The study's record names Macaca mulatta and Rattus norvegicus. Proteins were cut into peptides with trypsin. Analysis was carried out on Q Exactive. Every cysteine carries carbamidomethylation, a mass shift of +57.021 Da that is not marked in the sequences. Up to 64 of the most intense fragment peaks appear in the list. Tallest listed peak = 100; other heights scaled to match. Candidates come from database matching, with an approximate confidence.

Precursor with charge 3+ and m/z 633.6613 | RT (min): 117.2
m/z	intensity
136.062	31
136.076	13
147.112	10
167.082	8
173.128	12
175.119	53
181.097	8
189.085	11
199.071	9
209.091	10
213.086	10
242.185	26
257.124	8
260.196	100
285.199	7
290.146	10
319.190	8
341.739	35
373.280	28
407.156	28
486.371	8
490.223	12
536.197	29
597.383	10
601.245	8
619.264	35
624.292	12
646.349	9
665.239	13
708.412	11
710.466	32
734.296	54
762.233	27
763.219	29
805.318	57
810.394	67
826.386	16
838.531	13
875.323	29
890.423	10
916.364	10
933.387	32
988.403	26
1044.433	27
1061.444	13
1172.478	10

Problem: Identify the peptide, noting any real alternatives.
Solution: RKIQALQQQADEAEDR
Chance of being right: 99%
Also possible: n/a

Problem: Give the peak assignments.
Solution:
y1: 175.12
y2: 290.15
y4: 490.22
y5: 619.26
y6: 734.30
y7: 805.32
y8: 933.39
y9: 1061.44
b2: 285.20
b5: 597.38
b6: 710.47
b7: 838.53
y8-NH3: 916.36
y9-NH3: 1044.43
y10-NH3: 1172.48

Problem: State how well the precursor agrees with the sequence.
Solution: Calculated m/z: 633.6608; error: +0.8 ppm.